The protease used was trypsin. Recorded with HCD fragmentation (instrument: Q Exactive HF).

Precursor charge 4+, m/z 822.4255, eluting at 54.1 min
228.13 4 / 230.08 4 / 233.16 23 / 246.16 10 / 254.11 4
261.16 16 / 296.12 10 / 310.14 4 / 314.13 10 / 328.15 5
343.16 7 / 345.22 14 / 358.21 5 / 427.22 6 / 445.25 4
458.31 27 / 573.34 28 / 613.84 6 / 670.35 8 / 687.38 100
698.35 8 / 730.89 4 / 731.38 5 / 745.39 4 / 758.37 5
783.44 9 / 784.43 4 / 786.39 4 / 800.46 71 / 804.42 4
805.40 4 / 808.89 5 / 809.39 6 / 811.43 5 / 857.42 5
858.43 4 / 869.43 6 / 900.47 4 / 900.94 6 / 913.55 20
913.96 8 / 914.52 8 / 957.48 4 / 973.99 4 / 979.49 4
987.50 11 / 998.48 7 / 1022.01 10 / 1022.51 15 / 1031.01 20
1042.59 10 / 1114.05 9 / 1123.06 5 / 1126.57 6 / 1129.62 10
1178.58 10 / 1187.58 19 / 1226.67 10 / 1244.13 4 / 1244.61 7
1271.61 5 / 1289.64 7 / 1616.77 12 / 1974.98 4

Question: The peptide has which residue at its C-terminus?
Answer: R (arginine).

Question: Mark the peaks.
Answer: 246.16 is y2+ +AR, 345.22 is y3+ +V, 458.31 is y4+ +L, 573.34 is y5+ +D, 687.38 is y6+ +N, 800.46 is y7+ +L, 913.55 is y8+ +I, 1042.59 is y9+ +E, 1129.62 is y10+ +S, 1226.67 is y11+ +P, 613.84 is y11++, 730.89 is y13++ +FS, 261.16 is b2+ +FI, 869.43 is b7+, 998.48 is b8+ +E, 1126.57 is b9+ +K, 1289.64 is b10+ +Y, 1616.77 is b13+ +PTE, 808.89 is b13++, 857.42 is b14++ +P, 913.96 is b15++ +L, 987.50 is b16++ +F, 1031.01 is b17++ +S, 1123.06 is b19++ +PS, 1187.58 is b20++ +E, 670.35 is y6-NH3+, 783.44 is y7-NH3+, 1271.61 is b10-H2O+, 1022.01 is b17-H2O++, 1022.51 is b17-NH3++, 1114.05 is b19-H2O++, 233.16 is a2+, 228.13 is int(LN), 230.08 is int(ND), 296.12 is int(PSE-H2O), 310.14 is int(PTE-H2O), 314.13 is int(PSE), 328.15 is int(PTE), 343.16 is int(LND), 358.21 is int(PLF), 445.25 is int(PLFS), 809.39 is b13++ 13C

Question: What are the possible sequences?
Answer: FIIDGWHEKYPTEPLFSPSEILNDLVAR
Assignment confidence: secure

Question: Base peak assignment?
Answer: m/z 687.38 is assigned as y6+, that is, the last 6 residues (NDLVAR), charge 1+.

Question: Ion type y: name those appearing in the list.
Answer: y2, y3, y4, y5, y6, y7, y8, y9, y10, y11 and y13.

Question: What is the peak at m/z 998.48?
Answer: The ion b8+ accounts for m/z 998.48: the first 8 residues (FIIDGWHE), charge 1+.